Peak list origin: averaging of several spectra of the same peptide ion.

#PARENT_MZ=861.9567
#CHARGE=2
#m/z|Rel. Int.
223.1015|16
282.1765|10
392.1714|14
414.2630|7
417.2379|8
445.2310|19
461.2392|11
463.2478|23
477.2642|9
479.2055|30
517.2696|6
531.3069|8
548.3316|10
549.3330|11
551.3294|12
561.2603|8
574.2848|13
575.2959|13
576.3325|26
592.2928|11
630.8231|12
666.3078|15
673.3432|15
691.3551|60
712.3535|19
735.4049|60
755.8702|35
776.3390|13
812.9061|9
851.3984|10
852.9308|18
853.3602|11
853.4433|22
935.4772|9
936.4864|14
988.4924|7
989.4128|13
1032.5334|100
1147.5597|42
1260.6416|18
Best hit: VLSYLDPAEPSHGPLK
Conf.: 0.99
Modifications: none
Formula: C79H123N19O24
Theoretical neutral mass: 1721.8988 Da
Intensity explained: 74%
Cleavages seen: 9 of 15
Ion assignments:
414.2630 → y4+
551.3294 → y5+
735.4049 → y7+
935.4772 → y9+
1032.5334 → y10+
1147.5597 → y11+
574.2848 → y11++
1260.6416 → y12+
630.8231 → y12++
712.3535 → y13++
755.8702 → y14++
463.2478 → b4+
576.3325 → b5+
691.3551 → b6+
988.4924 → b9+
282.1765 → b3-H2O+
673.3432 → b6-H2O+
548.3316 → a5+
852.9308 → p-H2O++
392.1714 → internal YLD
477.2642 → internal LSYL
479.2055 → internal SYLD
853.4433 → p-H2O++ 13C

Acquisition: organism=Zea mays. Fragmentation type: CID.